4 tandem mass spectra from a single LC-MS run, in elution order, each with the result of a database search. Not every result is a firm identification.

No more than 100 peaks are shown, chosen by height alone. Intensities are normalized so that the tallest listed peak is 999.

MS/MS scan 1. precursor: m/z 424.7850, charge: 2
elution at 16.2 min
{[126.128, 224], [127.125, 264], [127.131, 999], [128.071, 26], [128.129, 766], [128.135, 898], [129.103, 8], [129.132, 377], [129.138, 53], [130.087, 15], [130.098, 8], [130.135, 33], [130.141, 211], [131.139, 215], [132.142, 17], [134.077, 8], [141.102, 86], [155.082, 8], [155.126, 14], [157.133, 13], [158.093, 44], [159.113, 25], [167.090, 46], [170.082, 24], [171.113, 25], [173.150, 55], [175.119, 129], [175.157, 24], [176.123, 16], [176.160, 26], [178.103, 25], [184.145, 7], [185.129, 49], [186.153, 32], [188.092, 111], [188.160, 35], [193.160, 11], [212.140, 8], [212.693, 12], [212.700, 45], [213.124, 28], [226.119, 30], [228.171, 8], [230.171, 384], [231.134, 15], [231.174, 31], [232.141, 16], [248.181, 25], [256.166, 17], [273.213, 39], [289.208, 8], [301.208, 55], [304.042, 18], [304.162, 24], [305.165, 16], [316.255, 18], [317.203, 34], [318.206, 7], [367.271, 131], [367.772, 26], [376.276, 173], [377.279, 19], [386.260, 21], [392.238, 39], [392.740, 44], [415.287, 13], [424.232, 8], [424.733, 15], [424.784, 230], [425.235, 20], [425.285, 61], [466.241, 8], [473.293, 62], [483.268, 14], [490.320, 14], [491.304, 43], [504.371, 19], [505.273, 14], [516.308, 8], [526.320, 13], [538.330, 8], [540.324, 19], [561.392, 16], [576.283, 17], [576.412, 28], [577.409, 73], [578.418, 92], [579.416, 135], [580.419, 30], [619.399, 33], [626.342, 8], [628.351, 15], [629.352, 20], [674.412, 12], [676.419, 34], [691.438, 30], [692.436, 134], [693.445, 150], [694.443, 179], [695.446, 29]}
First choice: not identified

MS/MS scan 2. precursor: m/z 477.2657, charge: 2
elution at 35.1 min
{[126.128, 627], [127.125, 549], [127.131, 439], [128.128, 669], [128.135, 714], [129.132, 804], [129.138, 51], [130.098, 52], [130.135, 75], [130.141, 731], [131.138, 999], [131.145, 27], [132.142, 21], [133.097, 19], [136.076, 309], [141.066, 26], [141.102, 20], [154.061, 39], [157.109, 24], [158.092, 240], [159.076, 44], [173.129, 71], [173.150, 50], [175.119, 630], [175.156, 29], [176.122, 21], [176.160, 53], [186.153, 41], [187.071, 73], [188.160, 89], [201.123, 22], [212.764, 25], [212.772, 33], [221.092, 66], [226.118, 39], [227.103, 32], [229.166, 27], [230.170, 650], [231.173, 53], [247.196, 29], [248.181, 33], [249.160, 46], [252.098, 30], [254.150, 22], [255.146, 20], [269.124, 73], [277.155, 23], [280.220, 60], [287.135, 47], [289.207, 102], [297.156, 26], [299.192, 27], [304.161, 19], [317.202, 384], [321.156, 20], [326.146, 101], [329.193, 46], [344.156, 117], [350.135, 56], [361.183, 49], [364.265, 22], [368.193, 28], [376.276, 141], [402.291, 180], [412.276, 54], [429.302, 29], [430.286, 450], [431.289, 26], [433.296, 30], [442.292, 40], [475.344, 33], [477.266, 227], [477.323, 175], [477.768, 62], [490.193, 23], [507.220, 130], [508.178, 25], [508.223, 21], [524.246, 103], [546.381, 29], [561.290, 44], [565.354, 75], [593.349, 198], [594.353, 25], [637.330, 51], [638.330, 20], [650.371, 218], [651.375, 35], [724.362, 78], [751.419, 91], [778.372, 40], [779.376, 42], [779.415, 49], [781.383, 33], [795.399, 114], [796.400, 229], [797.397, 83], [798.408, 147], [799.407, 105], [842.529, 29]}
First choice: no reliable match

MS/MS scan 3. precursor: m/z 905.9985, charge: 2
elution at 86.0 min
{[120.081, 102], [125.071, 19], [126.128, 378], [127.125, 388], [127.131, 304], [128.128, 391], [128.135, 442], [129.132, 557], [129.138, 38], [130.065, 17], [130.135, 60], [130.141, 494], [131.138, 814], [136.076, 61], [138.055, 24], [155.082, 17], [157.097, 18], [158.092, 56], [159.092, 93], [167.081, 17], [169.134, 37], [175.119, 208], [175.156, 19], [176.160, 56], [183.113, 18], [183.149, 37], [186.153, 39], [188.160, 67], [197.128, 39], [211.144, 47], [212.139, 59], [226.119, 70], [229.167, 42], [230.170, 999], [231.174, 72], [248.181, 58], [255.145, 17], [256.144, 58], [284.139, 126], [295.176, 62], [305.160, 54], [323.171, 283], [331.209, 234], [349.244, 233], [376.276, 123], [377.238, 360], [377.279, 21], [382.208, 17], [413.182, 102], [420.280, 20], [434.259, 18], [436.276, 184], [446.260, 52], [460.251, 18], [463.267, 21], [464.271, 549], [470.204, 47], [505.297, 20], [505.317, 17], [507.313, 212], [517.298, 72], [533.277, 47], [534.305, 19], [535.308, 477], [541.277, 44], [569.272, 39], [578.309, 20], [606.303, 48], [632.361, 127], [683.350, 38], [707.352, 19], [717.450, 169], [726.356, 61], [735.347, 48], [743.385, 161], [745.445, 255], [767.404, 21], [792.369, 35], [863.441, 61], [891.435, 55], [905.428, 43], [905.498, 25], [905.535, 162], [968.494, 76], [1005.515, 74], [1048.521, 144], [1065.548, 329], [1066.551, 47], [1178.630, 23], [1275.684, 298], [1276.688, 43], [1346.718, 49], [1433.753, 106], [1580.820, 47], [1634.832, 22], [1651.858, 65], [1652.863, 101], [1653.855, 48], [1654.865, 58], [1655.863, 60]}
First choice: unassigned

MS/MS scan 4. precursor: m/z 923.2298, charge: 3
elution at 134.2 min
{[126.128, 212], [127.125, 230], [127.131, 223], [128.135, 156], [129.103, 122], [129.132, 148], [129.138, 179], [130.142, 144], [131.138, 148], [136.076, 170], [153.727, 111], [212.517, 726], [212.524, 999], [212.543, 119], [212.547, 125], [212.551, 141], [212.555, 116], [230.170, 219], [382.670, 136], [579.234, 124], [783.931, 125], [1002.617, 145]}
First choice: no peptide assigned

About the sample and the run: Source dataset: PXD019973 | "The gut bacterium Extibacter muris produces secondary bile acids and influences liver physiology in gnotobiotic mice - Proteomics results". Source organism: Mus musculus. Sample conditions: material: liver. Enzyme used for proteolysis: trypsin. Measured on Q Exactive HF.